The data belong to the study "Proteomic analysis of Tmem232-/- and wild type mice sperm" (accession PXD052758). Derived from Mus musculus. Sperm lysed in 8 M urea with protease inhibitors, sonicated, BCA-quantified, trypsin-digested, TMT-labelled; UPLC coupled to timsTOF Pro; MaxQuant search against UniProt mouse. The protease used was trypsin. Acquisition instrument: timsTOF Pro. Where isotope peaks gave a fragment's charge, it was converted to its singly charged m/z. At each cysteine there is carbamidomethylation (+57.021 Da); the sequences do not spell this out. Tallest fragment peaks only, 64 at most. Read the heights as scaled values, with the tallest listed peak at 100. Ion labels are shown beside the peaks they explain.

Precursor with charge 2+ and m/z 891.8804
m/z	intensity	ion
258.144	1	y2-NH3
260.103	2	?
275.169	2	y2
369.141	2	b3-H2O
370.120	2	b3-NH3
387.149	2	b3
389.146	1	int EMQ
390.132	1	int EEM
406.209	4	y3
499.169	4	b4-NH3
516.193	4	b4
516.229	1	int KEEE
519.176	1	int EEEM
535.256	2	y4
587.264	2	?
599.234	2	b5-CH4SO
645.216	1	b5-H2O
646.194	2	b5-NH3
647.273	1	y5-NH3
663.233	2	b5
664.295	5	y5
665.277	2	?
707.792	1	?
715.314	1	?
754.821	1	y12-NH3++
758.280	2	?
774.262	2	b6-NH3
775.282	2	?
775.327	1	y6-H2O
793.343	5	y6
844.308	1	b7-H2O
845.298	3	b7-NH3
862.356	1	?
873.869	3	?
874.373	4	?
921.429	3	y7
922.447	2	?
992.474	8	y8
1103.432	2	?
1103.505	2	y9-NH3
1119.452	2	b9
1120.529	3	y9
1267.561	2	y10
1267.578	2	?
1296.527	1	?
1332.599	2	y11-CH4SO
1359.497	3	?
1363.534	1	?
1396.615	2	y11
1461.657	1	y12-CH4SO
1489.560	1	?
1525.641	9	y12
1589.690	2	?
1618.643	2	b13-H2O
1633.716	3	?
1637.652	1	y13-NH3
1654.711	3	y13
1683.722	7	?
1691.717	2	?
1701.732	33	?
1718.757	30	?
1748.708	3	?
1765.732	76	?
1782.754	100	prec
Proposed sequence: QEEEM(+15.99)QAKEEEMQK
Probability: 99%
PTMs: oxidation on M5
Molecular formula: C70H115N19O31S2
Cleavages seen: 12 of 13
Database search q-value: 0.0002
Protein match: Myosin-11 (Myh11, O08638)
Residues: 850-863
Organism: Mus musculus
Measured neutral mass: 1781.746 Da